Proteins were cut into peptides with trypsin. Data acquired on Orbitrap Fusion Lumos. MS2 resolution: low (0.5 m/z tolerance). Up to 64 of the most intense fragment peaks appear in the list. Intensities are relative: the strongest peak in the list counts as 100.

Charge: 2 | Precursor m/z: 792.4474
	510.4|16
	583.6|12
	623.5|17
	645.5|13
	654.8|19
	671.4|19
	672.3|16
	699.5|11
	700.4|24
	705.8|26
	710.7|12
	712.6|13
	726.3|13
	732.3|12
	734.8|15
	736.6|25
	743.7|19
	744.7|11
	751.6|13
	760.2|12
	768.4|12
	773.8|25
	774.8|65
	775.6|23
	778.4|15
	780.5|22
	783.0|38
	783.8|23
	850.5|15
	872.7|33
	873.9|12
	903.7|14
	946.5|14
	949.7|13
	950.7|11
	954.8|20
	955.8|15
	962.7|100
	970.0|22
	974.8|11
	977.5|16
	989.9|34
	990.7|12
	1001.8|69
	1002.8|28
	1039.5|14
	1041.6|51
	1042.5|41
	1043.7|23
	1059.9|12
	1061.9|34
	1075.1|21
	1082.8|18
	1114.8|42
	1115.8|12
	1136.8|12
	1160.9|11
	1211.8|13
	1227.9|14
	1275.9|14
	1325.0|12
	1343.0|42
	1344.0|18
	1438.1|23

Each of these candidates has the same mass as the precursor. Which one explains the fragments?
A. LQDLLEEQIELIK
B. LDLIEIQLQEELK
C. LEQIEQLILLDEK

A

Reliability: 0.99
Interpreted peaks:
583.6,b5
712.6,b6
743.7,y6
744.7,y6 iso1
783.0,precursor-18(2+)
872.7,y7
873.9,y7 iso1
1001.8,y8
1002.8,y8 iso1
1082.8,b9
1114.8,y9
1115.8,y9 iso1
1211.8,b10
1227.9,y10
1343.0,y11
1344.0,y11 iso1
1438.1,b12